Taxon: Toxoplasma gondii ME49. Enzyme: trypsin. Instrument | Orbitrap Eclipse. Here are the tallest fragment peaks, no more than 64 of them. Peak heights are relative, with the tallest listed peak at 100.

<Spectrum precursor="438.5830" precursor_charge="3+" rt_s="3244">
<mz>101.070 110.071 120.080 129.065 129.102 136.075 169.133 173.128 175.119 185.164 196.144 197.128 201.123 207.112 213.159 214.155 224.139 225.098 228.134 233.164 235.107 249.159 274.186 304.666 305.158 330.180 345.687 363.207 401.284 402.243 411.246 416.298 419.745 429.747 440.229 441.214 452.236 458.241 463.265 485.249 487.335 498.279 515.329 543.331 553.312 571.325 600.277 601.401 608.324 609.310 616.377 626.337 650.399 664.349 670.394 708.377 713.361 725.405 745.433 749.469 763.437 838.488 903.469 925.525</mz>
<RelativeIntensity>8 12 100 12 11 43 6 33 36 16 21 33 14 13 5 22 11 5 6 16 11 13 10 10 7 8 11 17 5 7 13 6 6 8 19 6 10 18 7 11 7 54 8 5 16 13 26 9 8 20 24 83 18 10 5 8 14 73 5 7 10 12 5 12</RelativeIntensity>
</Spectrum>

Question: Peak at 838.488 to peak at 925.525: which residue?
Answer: With a residue mass of 87.032, serine (S) matches the gap of 87.037.

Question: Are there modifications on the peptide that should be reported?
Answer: Nope.

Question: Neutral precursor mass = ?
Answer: 1312.727 Da, obtained as 3 × (m/z − 1.00728).

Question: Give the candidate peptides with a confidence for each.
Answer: QIFSIVQSHVR
Confidence in the match: 99%

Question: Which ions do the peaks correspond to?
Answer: y_1 +R = 175.119 | y_2 +V = 274.186 | y_3 +H = 411.246 | y_4 +S = 498.279 | y_5 +Q = 626.337 | y_6 +V = 725.405 | y_6(2+) = 363.207 | y_7 +I = 838.488 | y_7(2+) = 419.745 | y_8 +S = 925.525 | y_8(2+) = 463.265 | y_5-18 = 608.324 | y_5-17 = 609.310 | y_5-18(2+) = 304.666 | y_5-17(2+) = 305.158 | y_6-17 = 708.377 | b_2-18 = 224.139 | b_4-18 = 458.241 | b_5-18 = 571.325 | b_6-18 = 670.394 | a_1 = 101.070 | a_2 = 214.155 | int(SI-28) = 173.128 | int(IV-28) = 185.164 | int(SI) = 201.123 | int(FS-28) = 207.112 | int(IV) = 213.159 | int(SH) = 225.098 | int(VQ) = 228.134 | int(FS) = 235.107 | imm. H = 110.071 | imm. F = 120.080